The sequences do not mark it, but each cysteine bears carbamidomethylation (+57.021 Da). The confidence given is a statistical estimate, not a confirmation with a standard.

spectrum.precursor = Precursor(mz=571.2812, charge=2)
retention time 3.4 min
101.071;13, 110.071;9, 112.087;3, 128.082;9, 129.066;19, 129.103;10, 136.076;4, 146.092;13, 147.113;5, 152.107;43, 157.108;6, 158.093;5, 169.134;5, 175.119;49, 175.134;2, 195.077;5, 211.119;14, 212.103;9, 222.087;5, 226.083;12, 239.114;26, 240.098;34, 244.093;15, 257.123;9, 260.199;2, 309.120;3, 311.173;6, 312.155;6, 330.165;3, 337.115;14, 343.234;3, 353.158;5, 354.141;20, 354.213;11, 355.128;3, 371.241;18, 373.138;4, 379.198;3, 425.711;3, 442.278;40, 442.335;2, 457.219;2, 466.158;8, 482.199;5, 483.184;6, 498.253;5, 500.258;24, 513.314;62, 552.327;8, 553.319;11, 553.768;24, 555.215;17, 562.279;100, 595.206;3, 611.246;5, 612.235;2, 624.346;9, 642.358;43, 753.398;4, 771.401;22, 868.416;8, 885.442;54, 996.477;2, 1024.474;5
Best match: QQNEEAAK(cr)R [99%]
Elemental formula: C46H76N16O18; Monoisotopic mass: 1140.5523 Da; Matched intensity: 66%; Bond coverage: 7 of 8; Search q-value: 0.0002; Observed mass: 1140.548 Da
Annotated peaks: a1 = 101.071; R-NH3 immonium = 112.087; y1-H2O = 157.108; y1-NH3 = 158.093; y1 = 175.119; internal NE-H2O = 226.083; b2-H2O = 239.114; b2-NH3 = 240.098; internal NE = 244.093; b2 = 257.123; b3-H2O = 353.158; b3-NH3 = 354.141; y2-NH3 = 354.213; internal NEE-H2O = 355.128; y2 = 371.241; internal NEE = 373.138; y3 = 442.278; b4-H2O = 482.199; b4-NH3 = 483.184; y8-H2O++ = 498.253; y4 = 513.314; parent-H2O++ = 562.279; b5-H2O = 611.246; y5-H2O = 624.346; y5 = 642.358; y6 = 771.401; y7-NH3 = 868.416; y7 = 885.442; y8-NH3 = 996.477

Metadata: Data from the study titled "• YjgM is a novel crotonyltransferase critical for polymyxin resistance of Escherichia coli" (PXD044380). The sample material stems from Escherichia coli. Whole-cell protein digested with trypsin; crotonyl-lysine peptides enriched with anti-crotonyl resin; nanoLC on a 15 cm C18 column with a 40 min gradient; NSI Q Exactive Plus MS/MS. Experimental condition: material: whole-cell protein; genotype: wild type; extract: crotonyl-lysine peptide enrichment. Proteins were digested with trypsin. MS2 fragmentation method: HCD.